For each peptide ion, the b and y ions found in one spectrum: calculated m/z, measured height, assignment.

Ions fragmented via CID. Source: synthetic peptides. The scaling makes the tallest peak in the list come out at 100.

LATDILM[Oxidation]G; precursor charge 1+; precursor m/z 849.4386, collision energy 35
286.176	1	b3
336.159	29	y3
401.203	16	b4
449.243	10	y4
514.287	55	b5
564.270	8	y5
627.371	89	b6
665.317	35	y6
736.355	2	y7
774.407	100	b7

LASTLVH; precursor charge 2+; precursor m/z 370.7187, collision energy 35
156.077	11	y1
185.128	40	b2
235.142	1	y4²⁺
255.145	3	y2
272.160	4	b3
278.658	1	y5²⁺
469.277	8	y4
486.292	3	b5
556.309	100	y5
585.361	2	b6
627.346	9	y6

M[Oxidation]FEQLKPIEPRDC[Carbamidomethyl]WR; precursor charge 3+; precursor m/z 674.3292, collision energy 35
295.111	4	b2
396.682	2	y5²⁺
397.199	1	b6²⁺
424.154	4	b3
445.726	68	b7²⁺
502.268	1	b8²⁺
509.730	6	y7²⁺
521.229	8	y3
552.212	4	b4
566.789	6	b9²⁺
614.798	30	y9²⁺
615.315	16	b10²⁺
636.256	7	y4
665.296	100	b5
678.846	2	y10²⁺
693.366	3	b11²⁺
735.388	12	y11²⁺
750.879	6	b12²⁺
792.357	8	y5
793.391	3	b6
799.417	14	y12²⁺
830.895	2	b13²⁺
863.938	20	y13²⁺
889.410	4	y6
890.444	1	b7
923.934	3	b14²⁺
937.473	6	y14²⁺
1003.528	2	b8
1131.536	1	y8
1132.571	11	b9